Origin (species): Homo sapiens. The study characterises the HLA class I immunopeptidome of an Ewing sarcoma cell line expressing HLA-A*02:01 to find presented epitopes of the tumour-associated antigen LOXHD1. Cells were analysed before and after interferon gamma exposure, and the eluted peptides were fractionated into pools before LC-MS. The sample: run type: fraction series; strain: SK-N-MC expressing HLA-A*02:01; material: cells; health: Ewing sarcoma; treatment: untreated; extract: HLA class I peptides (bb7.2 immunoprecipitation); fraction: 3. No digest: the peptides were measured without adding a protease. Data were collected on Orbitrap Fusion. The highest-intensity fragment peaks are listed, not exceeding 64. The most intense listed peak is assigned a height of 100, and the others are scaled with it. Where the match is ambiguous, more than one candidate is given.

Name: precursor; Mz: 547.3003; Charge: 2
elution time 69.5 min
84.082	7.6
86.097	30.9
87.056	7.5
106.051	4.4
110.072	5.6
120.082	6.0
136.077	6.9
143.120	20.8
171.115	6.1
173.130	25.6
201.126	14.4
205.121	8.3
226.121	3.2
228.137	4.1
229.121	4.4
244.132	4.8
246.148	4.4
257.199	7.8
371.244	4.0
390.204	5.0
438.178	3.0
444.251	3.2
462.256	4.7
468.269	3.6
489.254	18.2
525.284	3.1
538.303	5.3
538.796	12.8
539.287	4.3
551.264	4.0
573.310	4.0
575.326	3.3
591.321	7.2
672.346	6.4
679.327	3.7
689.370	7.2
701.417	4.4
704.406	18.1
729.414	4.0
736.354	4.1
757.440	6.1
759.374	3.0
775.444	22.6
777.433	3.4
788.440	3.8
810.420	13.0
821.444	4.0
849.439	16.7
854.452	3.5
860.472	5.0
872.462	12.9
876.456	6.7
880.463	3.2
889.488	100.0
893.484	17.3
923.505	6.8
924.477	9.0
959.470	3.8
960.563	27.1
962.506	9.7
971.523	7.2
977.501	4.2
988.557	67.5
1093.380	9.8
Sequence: SLDKFLANVS
Match probability: 0.99
Other candidates: none found
Modified residues: none; Molecular formula: C49H80N12O16; Theoretical neutral mass: 1092.5815 Da; Mass error: +4.1 ppm; Intensity explained: 65%; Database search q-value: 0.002; Protein match: Hemoglobin subunit alpha (HBA, P01966); Location: 125-134; Neutral mass: 1092.586 Da
Marked peaks:
84.082	7.6 immonium K-NH3
86.097	30.9 immonium L/I
87.056	7.5 immonium N
106.051	4.4 y1
110.072	5.6 ?
120.082	6.0 immonium F
136.077	6.9 ?
143.120	20.8 ?
171.115	6.1 ?
173.130	25.6 a2
201.126	14.4 b2
205.121	8.3 y2
226.121	3.2 ?
228.137	4.1 ?
229.121	4.4 int. LD
244.132	4.8 int. DK
246.148	4.4 ?
257.199	7.8 ?
371.244	4.0 ?
390.204	5.0 y4
438.178	3.0 ?
444.251	3.2 b4
462.256	4.7 ?
468.269	3.6 ?
489.254	18.2 ?
525.284	3.1 ?
538.303	5.3 precursor-H2O 2+
538.796	12.8 precursor-NH3 2+
539.287	4.3 ?
551.264	4.0 ?
573.310	4.0 b5-H2O
575.326	3.3 ?
591.321	7.2 b5
672.346	6.4 ?
679.327	3.7 ?
689.370	7.2 ?
701.417	4.4 ?
704.406	18.1 b6
729.414	4.0 ?
736.354	4.1 ?
757.440	6.1 b7-H2O
759.374	3.0 ?
775.444	22.6 b7
777.433	3.4 ?
788.440	3.8 ?
810.420	13.0 ?
821.444	4.0 ?
849.439	16.7 ?
854.452	3.5 ?
860.472	5.0 ?
872.462	12.9 b8-NH3
876.456	6.7 y8-NH3
880.463	3.2 ?
889.488	100.0 b8
893.484	17.3 y8
923.505	6.8 ?
924.477	9.0 ?
959.470	3.8 ?
960.563	27.1 a9
962.506	9.7 ?
971.523	7.2 b9-NH3
977.501	4.2 ?
988.557	67.5 b9
1093.380	9.8 ?
Further peaks fit a co-eluting peptide: GIM[Oxidation]DRFLQV [z=2] - b2 171.115, y2 246.148, b6 736.354, y6 777.433, b7 849.439, y7 924.477, b8 977.501